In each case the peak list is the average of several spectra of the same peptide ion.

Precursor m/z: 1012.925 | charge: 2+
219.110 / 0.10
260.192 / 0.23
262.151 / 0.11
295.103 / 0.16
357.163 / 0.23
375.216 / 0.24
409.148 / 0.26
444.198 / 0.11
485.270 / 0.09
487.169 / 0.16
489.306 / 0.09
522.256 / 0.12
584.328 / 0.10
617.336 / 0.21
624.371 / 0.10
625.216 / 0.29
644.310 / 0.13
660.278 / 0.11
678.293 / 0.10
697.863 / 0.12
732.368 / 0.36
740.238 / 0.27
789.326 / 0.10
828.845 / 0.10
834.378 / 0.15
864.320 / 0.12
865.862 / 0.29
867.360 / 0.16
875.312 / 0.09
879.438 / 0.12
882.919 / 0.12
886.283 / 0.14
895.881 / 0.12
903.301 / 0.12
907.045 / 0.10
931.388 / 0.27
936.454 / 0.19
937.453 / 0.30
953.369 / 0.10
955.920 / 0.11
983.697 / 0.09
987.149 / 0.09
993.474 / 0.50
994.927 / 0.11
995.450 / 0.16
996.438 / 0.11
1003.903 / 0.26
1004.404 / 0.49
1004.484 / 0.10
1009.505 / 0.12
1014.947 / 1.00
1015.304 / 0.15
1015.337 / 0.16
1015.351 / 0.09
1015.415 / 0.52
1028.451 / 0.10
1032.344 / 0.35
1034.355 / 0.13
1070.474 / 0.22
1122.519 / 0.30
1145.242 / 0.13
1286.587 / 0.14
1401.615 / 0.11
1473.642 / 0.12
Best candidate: YMNSEDYEGGFDELDIK
Chance of being right: 99%
Mods: none | Molecular formula: C88H125N19O34S | Calculated monoisotopic mass: 2023.8357 Da | Cleavages seen: 13 of 16
Peaks accounted for:
- y2, 260.192
- b2, 295.103
- y3, 375.216
- b3, 409.148
- y5, 617.336
- b5, 625.216
- y6, 732.368
- b6, 740.238
- y15^2, 865.862
- a7, 875.312
- y7, 879.438
- b7-NH3, 886.283
- b7, 903.301
- y16^2, 931.388
- y8, 936.454
- y9, 993.474
- precursor-H2O^2, 1003.903
- precursor-NH3^2, 1004.404
- b8-NH3, 1015.337
- b8, 1032.344
- y10, 1122.519

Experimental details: The material is from Zea mays. Fragment ions were generated by CID.